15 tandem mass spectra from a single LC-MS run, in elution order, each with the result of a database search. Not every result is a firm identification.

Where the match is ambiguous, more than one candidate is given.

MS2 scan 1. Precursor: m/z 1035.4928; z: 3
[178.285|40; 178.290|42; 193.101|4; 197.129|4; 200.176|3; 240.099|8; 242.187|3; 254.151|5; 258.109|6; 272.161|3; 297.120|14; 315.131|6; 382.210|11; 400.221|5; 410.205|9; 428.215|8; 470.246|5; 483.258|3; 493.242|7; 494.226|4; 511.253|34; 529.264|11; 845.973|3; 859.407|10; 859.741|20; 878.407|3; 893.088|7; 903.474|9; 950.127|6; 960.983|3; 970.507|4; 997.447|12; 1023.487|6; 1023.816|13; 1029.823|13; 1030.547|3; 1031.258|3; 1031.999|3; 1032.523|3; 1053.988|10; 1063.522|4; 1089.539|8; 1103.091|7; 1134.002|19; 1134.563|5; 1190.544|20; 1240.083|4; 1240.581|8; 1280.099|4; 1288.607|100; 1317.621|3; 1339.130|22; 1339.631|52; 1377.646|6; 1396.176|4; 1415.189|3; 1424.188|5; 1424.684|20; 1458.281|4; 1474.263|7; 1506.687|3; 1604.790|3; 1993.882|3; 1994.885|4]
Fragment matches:
878.407 y7
1063.522 y9 +GK
1134.563 y10 +A
1377.646 y12 +NE
1506.687 y13 +E
1993.882 y18
997.447 y18^2
1053.988 y19^2 +I
1134.002 y20^2 +C[Carbamidomethyl]
1190.544 y21^2 +L
1240.083 y22^2 +V
1288.607 y23^2 +P
1339.130 y24^2 +T
1424.188 y26^2 +GL
258.109 b2 +EQ
315.131 b3 +G
428.215 b4 +L
529.264 b5 +T
1280.099 y23-NH3^2
1415.189 y26-H2O^2
240.099 b2-H2O
297.120 b3-H2O
410.205 b4-H2O
511.253 b5-H2O
400.221 a4
1029.823 prec-NH3^3
197.129 int. PV
254.151 int. GLT-H2O
272.161 int. GLT
470.246 int. PVLC[Carbamidomethyl]
1240.581 y22^2 isotope
1339.631 y24^2 isotope
1994.885 y18 isotope
Proposed sequence: EQGLTPVLC[Carbamidomethyl]IGETEAENEAGKTEEVC[Propionamide]AR [moderate]

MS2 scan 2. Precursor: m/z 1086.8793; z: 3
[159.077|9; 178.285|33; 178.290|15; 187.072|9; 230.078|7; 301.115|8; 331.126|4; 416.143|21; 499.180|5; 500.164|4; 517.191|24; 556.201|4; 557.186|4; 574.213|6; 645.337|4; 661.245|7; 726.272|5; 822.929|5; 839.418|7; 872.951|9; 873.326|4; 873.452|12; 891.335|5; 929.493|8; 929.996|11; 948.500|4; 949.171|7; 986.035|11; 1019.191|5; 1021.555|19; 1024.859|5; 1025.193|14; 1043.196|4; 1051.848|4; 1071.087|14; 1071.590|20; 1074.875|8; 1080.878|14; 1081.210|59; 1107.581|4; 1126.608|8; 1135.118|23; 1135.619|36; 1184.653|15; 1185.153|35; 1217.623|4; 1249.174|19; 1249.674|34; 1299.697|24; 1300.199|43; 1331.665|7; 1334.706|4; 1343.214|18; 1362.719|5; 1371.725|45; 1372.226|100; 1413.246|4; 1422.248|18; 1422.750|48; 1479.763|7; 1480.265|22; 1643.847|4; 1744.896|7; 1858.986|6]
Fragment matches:
645.337 y5
839.418 y7 +GH
1217.623 y10 +HLQ
1331.665 y11 +N
1643.847 y14 +AQI
1744.896 y15 +T
872.951 y15^2
929.493 y16^2 +L
986.035 y17^2 +L
1021.555 y18^2 +A
1071.087 y19^2 +V
1135.118 y20^2 +Q
1184.653 y21^2 +V
1249.174 y22^2 +E
1299.697 y23^2 +T
1343.214 y24^2 +S
1371.725 y25^2 +G
1422.248 y26^2 +T
1479.763 y27^2 +D
1024.859 y28^3 +N
187.072 b2 +DA
301.115 b3 +N
416.143 b4 +D
517.191 b5 +T
574.213 b6 +G
661.245 b7 +S
891.335 b9 +TE
1126.608 y20-NH3^2
1334.706 y24-NH3^2
1362.719 y25-H2O^2
1413.246 y26-H2O^2
499.180 b5-H2O
500.164 b5-NH3
556.201 b6-H2O
557.186 b6-NH3
873.326 b9-H2O
159.077 a2
1080.878 prec-H2O^3
1081.210 prec-NH3^3
230.078 int. ND
331.126 int. NDT
873.452 y15^2 isotope
929.996 y16^2 isotope
1025.193 y28^3 isotope
1071.590 y19^2 isotope
1135.619 y20^2 isotope
1185.153 y21^2 isotope
1249.674 y22^2 isotope
1300.199 y23^2 isotope
1372.226 y25^2 isotope
1422.750 y26^2 isotope
1480.265 y27^2 isotope
Proposed sequence: DANDTGSTEVQVALLTAQINHLQGHFAE[Methyl]HK [high]

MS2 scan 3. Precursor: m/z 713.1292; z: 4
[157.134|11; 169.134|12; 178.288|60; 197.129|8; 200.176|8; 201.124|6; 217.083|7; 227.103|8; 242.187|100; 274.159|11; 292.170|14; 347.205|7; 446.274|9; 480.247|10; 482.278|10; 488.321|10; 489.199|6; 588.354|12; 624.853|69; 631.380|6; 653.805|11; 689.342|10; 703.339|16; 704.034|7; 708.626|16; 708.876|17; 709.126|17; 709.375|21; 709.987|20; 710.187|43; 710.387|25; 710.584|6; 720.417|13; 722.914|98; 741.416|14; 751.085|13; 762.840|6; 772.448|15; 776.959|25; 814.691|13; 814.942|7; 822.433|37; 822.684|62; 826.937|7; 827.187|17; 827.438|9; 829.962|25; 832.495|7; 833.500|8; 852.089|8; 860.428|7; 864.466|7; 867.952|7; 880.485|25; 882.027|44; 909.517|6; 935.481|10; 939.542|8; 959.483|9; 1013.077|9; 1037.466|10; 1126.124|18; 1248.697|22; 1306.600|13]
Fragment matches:
909.517 y8
1248.697 y11 +PEL
624.853 y11^2
722.914 y13^2 +PV
482.278 y13^3
772.448 y14^2 +V
829.962 y15^2 +D
880.485 y16^2 +T
242.187 b2 +LK
741.416 b7
959.483 b8 +W[Dioxidation]
480.247 b8^2
1306.600 b11 +MTD
653.805 b11^2
703.339 b12^2 +V
708.626 prec-H2O^4
708.876 prec-NH3^4
169.134 int. VP-CO
197.129 int. VP
217.083 int. TD
227.103 int. PE
709.126 prec-NH3^4 isotope
709.375 prec-NH3^4 2nd isotope
Proposed sequence: LKAEEGIW[Dioxidation]MTDVPVPELGHNDLLIK [low]

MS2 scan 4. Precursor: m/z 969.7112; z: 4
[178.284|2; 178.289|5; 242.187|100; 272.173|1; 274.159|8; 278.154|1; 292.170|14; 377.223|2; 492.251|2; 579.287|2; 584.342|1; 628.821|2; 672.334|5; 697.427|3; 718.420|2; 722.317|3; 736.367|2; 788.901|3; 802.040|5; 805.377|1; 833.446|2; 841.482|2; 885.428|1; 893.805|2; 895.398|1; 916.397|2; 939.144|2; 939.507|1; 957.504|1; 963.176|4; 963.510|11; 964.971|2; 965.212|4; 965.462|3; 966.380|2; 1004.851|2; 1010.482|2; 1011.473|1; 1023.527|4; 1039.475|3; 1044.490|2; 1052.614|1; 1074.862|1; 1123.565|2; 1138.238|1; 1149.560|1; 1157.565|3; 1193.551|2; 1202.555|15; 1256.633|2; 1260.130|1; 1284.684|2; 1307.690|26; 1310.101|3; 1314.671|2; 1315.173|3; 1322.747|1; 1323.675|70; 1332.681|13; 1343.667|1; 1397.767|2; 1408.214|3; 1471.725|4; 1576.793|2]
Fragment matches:
895.398 y7
1039.475 y18^2
1202.555 y21^2 +PTQ
802.040 y21^3
1310.101 y23^2 +SQ
584.342 b5
697.427 b6 +I
1157.565 b10
579.287 b10^2
1256.633 b11 +V
628.821 b11^2
1343.667 b12 +S
672.334 b12^2
1471.725 b13 +Q
736.367 b13^2
1193.551 y21-H2O^2
965.212 prec-NH3^4
965.462 prec-NH3^4 isotope
Proposed sequence: KNLDLIC[Carbamidomethyl]ANDVSQPTQGFNSDNNALHLFWQDGDK isolated at M+1 [low]

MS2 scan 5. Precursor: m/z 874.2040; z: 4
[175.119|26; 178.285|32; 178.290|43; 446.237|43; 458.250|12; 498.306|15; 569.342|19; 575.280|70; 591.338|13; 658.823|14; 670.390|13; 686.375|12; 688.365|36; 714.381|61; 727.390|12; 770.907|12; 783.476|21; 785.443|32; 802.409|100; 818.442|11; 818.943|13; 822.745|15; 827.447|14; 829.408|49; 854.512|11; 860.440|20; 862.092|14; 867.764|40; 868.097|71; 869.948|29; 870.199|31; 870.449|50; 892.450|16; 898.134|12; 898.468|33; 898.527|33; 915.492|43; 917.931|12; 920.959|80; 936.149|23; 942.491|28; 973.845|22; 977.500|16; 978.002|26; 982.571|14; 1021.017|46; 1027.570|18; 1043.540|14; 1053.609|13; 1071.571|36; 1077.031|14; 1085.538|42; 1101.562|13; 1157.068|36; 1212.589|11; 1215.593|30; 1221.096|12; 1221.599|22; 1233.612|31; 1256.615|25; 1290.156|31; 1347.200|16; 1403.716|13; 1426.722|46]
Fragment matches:
175.119 y1 +R
446.237 y4 +GVD
575.280 y5 +E
688.365 y6 +L
802.409 y7 +N
915.492 y8 +L
458.250 y8^2
1426.722 y13
892.450 y16^2 +DNK
920.959 y17^2 +G
977.500 y18^2 +L
1021.017 y19^2 +S
1085.538 y20^2 +E
1157.068 y21^2 +E[Methyl]
1221.096 y22^2 +Q
1256.615 y23^2 +A
498.306 b5
569.342 b6 +A
670.390 b7 +T
783.476 b8 +I
854.512 b9 +A
982.571 b10 +Q
1053.609 b11 +A
591.338 b12^2 +Q
727.390 b14^2 +E[Methyl]E
770.907 b15^2 +S
827.447 b16^2 +L
1233.612 b24^2
822.745 b24^3
1290.156 b25^2 +L
860.440 b25^3
898.134 b26^3 +L
1403.716 b27^2 +N
936.149 b27^3
973.845 b28^3 +L
898.468 y8-NH3
1077.031 y20-NH3^2
1212.589 y22-NH3^2
818.442 b16-H2O^2
869.948 prec-NH3^4
818.943 b16-H2O^2 isotope
870.199 prec-NH3^4 isotope
870.449 prec-NH3^4 2nd isotope
978.002 y18^2 isotope
1221.599 y22^2 isotope
Proposed sequence: AKNALATIAQAQE[Methyl]ESLGDNKPADDLLNLEGVDR [high]; or AKNALATIAQAQEE[Methyl]SLGDNKPADDLLNLEGVDR [very low]

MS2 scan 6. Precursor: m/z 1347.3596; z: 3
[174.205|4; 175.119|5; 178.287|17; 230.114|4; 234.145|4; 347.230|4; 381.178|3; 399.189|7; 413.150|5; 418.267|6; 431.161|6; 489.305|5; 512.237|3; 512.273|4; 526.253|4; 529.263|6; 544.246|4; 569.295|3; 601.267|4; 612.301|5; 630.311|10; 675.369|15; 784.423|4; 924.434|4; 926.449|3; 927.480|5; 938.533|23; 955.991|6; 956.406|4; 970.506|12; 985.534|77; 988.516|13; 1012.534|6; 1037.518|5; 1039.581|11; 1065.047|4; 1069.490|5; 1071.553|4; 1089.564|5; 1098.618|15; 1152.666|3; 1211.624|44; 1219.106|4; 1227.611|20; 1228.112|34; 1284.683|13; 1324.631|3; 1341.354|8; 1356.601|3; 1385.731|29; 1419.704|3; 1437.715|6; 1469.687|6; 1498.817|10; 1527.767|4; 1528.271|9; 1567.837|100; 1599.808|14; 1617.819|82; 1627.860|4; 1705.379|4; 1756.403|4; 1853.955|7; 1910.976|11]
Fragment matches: no ion series assigned
Proposed sequence: no confident match

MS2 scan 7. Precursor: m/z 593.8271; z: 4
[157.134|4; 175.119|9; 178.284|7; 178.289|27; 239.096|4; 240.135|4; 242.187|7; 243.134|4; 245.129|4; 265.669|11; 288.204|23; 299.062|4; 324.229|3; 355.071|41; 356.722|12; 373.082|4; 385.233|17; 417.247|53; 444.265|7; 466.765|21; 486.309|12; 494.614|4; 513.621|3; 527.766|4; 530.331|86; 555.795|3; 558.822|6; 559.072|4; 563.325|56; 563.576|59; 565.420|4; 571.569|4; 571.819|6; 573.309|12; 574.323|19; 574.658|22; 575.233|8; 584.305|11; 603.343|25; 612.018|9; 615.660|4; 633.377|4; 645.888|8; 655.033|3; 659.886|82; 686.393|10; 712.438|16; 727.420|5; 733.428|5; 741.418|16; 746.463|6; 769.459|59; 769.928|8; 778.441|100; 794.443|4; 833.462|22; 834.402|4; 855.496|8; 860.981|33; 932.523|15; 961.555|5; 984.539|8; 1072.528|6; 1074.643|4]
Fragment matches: no ion series assigned
Proposed sequence: no reliable match

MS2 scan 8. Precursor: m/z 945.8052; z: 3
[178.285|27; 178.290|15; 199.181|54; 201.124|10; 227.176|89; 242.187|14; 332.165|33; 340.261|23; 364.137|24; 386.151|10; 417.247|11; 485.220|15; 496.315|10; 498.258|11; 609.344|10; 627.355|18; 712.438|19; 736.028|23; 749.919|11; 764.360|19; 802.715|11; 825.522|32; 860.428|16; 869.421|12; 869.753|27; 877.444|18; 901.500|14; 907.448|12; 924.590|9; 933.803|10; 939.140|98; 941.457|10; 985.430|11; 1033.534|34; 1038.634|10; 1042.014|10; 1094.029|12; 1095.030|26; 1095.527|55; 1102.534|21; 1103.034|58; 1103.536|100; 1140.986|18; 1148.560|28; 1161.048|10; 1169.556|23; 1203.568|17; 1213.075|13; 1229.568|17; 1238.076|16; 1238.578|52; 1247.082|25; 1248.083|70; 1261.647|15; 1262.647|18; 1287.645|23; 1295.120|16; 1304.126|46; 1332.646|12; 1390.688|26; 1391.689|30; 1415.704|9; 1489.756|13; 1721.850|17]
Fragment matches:
901.500 y8
1287.645 y12
1415.704 y13 +Q
1248.083 y24^2
242.187 y2-H2O
1103.536 b11-H2O
1332.646 b13-NH3
Proposed sequence: QVIDDAAAHLSEVAQGDDVDAIE[Methyl]QAIK [very low]; or QVIDDAAAHLSEVAQGDDVD[Methyl]AIEQAIK [very low]

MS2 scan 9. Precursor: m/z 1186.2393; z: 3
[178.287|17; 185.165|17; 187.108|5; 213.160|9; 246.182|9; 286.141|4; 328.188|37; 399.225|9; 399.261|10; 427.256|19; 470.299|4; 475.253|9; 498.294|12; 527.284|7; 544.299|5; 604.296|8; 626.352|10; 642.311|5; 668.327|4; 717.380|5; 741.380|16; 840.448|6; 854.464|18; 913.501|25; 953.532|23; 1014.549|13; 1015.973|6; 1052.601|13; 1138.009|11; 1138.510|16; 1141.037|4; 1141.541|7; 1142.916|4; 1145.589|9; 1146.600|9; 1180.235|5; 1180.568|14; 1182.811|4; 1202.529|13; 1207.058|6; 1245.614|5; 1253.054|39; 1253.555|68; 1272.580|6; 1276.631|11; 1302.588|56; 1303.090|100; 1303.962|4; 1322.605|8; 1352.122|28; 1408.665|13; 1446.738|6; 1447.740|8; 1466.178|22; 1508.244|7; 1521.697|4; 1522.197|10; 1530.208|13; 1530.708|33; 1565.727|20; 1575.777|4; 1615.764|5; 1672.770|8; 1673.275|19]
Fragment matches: no ion series assigned
Proposed sequence: no peptide assigned

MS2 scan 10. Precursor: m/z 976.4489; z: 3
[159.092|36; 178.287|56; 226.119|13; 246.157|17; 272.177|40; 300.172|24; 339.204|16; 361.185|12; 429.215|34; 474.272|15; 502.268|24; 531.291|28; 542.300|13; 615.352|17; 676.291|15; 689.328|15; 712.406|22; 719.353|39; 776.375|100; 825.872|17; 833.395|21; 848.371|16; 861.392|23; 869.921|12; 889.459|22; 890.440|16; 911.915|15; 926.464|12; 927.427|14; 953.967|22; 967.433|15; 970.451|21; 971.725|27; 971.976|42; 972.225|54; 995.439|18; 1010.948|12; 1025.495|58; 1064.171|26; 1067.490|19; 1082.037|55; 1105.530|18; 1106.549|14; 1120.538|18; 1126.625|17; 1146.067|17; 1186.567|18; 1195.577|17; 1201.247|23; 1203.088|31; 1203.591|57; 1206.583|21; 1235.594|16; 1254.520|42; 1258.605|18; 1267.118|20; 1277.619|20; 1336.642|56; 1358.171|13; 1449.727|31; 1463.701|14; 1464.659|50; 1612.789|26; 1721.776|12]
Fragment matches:
246.157 y2 +GR[Methyl]
361.185 y3 +D
474.272 y4 +L
531.291 y5 +G
719.353 y7 +GM
776.375 y8 +G
889.459 y9 +I
1105.530 y11 +ES
1206.583 y12 +T
1277.619 y13 +A
1463.701 y14 +W
848.371 b7
995.439 b8 +F
1254.520 b11 +SGD
1464.659 b13 +PI
1721.776 b15 +WA
970.451 prec-H2O^3
159.092 W immonium
Proposed sequence: TPEYDELFSGDPIWATESIGGMGLDGR[Methyl] [moderate]; or TPEYDELFSGDPIWATESIGGMGLD[Methyl]GR [very low]

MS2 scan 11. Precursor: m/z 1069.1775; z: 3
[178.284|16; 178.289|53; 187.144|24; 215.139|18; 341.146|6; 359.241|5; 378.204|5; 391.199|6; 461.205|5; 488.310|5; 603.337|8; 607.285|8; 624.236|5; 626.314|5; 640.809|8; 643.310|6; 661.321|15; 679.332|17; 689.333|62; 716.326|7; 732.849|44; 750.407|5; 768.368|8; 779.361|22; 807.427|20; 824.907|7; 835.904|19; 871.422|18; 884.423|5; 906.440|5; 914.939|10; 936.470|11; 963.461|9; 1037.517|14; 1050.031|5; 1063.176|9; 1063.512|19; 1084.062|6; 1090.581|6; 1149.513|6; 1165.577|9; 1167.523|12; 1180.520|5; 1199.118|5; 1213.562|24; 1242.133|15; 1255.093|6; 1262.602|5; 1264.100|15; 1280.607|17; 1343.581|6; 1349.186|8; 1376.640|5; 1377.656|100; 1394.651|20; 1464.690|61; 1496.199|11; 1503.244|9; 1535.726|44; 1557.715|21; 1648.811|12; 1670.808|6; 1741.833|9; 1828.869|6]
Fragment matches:
187.144 y3^2 +LIK
488.310 y4 +D
603.337 y5 +D
750.407 y6 +F
807.427 y7 +G
936.470 y8 +E
1037.517 y9 +T
1165.577 y10 +Q
640.809 y11^2 +D
1377.656 y12 +P
689.333 y12^2
1464.690 y13 +S
732.849 y13^2
1535.726 y14 +A
768.368 y14^2
1648.811 y15 +L
824.907 y15^2
906.440 y16^2 +Y
963.461 y17^2 +N
1264.100 y22^2
1496.199 y26^2
215.139 b2 +TI
378.204 b3 +Y
679.332 b6 +DSV
1167.523 b10
1280.607 b11 +I
1394.651 b12 +N
1557.715 b13 +Y
1670.808 b14 +L
1741.833 b15 +A
1828.869 b16 +S
1255.093 y22-H2O^2
661.321 b6-H2O
1149.513 b10-H2O
1262.602 b11-H2O
1376.640 b12-H2O
1063.176 prec-H2O^3
1063.512 prec-NH3^3
341.146 int. PDQ
391.199 int. INY
Proposed sequence: TIYDSVYN[Ammonia-loss]DLINYLASPDQTEGFDDLIK [moderate]

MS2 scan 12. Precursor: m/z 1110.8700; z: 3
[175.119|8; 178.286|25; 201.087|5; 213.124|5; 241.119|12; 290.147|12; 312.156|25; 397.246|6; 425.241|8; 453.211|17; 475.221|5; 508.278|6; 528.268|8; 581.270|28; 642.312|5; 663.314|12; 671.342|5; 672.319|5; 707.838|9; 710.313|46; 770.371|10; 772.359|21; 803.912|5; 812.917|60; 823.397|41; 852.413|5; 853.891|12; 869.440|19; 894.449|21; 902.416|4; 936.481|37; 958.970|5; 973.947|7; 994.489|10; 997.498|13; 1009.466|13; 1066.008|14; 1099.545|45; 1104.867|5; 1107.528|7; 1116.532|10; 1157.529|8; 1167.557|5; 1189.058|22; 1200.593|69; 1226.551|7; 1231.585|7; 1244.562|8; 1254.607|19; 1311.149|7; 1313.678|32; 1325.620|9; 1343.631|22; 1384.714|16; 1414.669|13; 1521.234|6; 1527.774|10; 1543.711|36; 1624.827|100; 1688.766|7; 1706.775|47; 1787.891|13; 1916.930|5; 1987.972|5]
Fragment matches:
175.119 y1 +R
290.147 y2 +D
453.211 y3 +Y
581.270 y4 +Q
710.313 y5 +E
823.397 y6 +L
936.481 y7 +L
1099.545 y8 +Y
1200.593 y9 +T
1313.678 y10 +I
1384.714 y11 +A
1527.774 y12 +E[Methyl]
1624.827 y13 +P
812.917 y13^2
1787.891 y14 +Y
894.449 y14^2
1916.930 y15 +E
958.970 y15^2
1987.972 y16 +A
994.489 y16^2
1167.557 y19^2 +C[Carbamidomethyl]SV
1231.585 y20^2 +Q
528.268 b5
642.312 b6 +N
770.371 b7 +Q
869.440 b8 +V
997.498 b9 +Q
1157.529 b10 +C[Carbamidomethyl]
1244.562 b11 +S
1343.631 b12 +V
1414.669 b13 +A
1543.711 b14 +E
1706.775 b15 +Y
803.912 y13-H2O^2
852.413 b8-NH3
1226.551 b11-H2O
1325.620 b12-H2O
1688.766 b15-H2O
1104.867 prec-H2O^3
201.087 int. AE
213.124 int. PE[Methyl]-CO
241.119 int. PE[Methyl]
312.156 int. PE[Methyl]A
425.241 int. PE[Methyl]AI
475.221 int. YPE[Methyl]A
Proposed sequence: IEDGINQVQC[Carbamidomethyl]SVAEYPE[Methyl]AITYLLEQYDR [high]

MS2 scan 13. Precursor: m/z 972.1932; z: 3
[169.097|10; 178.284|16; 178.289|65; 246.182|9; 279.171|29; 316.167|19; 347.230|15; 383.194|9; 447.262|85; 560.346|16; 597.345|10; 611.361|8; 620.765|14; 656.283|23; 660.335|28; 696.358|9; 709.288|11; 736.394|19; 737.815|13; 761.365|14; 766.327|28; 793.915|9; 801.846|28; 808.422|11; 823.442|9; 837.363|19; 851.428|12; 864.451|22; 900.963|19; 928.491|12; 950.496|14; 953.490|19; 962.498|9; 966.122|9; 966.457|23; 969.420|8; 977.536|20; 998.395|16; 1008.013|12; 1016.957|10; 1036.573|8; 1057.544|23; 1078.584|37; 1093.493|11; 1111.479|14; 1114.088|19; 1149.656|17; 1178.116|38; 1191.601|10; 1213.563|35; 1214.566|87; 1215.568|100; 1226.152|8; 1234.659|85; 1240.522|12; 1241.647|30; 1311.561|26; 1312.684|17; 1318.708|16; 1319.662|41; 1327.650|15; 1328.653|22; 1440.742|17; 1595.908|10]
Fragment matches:
279.171 y2 +FL
447.262 y4 +PA
560.346 y5 +L
1595.908 y15
808.422 b7
1191.601 b11
1319.662 b12 +Q
660.335 b12^2
793.915 b15^2 +PVA
851.428 b16^2 +D
900.963 b17^2 +V
950.496 b18^2 +V
1008.013 b19^2 +D
1057.544 b20^2 +V
1114.088 b21^2 +I
1178.116 b22^2 +Q
1234.659 b23^2 +L
1318.708 b25^2 +PA
1226.152 b23-NH3^2
316.167 int. PAF
383.194 int. PVAD
Proposed sequence: IITDVHEPSQAQPVADVVDVIQLPAFL [very high]

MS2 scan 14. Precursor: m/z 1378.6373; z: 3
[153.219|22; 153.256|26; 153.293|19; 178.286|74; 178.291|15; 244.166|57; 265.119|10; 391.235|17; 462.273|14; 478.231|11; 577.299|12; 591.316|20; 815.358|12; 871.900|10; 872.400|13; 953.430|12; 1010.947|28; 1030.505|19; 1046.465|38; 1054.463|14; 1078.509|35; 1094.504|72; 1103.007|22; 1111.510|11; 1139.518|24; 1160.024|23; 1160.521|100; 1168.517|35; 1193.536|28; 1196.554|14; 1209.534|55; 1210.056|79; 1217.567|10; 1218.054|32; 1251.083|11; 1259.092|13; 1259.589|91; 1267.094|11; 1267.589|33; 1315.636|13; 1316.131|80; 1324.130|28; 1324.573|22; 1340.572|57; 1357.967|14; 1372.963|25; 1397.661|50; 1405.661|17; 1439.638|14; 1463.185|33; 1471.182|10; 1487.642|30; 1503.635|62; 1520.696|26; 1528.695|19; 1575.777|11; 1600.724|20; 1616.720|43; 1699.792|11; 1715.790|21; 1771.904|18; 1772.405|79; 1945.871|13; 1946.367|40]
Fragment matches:
244.166 y2 +PK
391.235 y3 +F
462.273 y4 +A
577.299 y5 +D
1094.504 y9
1209.534 y10 +D
1340.572 y11 +M
1503.635 y12 +Y
1616.720 y13 +L
1715.790 y14 +V
1196.554 y20^2
265.119 b2 +TY
1139.518 b10
815.358 b14^2
871.900 b15^2 +L
953.430 b16^2 +Y
1010.947 b17^2 +D
1046.465 b18^2 +A
1103.007 b19^2 +L
1160.521 b20^2 +D
1210.056 b21^2 +V
1259.589 b22^2 +V
1316.131 b23^2 +L
1397.661 b24^2 +Y
1463.185 b25^2 +M
1520.696 b26^2 +D
1945.871 b33^2
1030.505 y9-CH4SO
1439.638 y12-CH4SO
1251.083 b22-NH3^2
1372.963 prec-NH3^3
872.400 b15^2 isotope
1946.367 b33^2 isotope
Proposed sequence: TYLN[Deamidated]GDHVTHPDFMLYDALDVVLYMDPM[Oxidation]C[Carbamidomethyl]LDAFPK [moderate]

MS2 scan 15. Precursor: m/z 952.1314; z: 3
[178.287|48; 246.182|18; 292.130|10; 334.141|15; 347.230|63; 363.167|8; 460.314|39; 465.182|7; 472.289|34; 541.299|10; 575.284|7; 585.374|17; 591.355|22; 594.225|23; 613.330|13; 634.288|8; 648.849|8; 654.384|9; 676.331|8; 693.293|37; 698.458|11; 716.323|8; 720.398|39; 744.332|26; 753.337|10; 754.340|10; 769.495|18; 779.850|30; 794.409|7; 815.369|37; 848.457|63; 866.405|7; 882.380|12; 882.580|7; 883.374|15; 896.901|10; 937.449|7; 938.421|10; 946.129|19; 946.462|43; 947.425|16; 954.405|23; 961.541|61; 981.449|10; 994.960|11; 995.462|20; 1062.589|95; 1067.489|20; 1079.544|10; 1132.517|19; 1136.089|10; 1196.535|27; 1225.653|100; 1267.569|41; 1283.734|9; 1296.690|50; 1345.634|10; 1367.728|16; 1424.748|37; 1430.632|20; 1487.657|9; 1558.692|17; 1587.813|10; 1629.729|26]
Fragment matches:
246.182 y2 +VK
347.230 y3 +T
460.314 y4 +L
591.355 y5 +M
720.398 y6 +E
848.457 y7 +Q
961.541 y8 +L
1062.589 y9 +T
1225.653 y10 +Y
613.330 y10^2
1296.690 y11 +A
648.849 y11^2
1367.728 y12 +A
1424.748 y13 +G
1587.813 y14 +Y
794.409 y14^2
334.141 b3 +FGE
465.182 b4 +M
594.225 b5 +E
693.293 b6 +V
883.374 b7 +W[Trp->Kynurenin]
954.405 b8 +A
1067.489 b9 +L
1196.535 b10 +E
1267.569 b11 +A
1430.632 b12 +Y
1487.657 b13 +G
1558.692 b14 +A
1629.729 b15 +A
1345.634 y24-NH3^2
946.129 prec-H2O^3
946.462 prec-NH3^3
292.130 int. AYG
363.167 int. AYGA
Proposed sequence: FGEMEVW[Trp->Kynurenin]ALEAYGAAYTLQEMLTVK [high]

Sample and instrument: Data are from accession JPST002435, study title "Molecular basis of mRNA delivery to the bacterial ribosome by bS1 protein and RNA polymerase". Organism: Escherichia coli. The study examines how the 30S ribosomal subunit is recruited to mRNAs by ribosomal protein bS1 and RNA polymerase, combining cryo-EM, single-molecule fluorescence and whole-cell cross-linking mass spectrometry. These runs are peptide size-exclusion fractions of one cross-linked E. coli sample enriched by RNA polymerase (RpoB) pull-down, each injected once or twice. The sample: fraction: peptide SEC fraction 6. Digestion was done with trypsin. For these measurements the instrument was Orbitrap Fusion Lumos and fragmentation was done by HCD.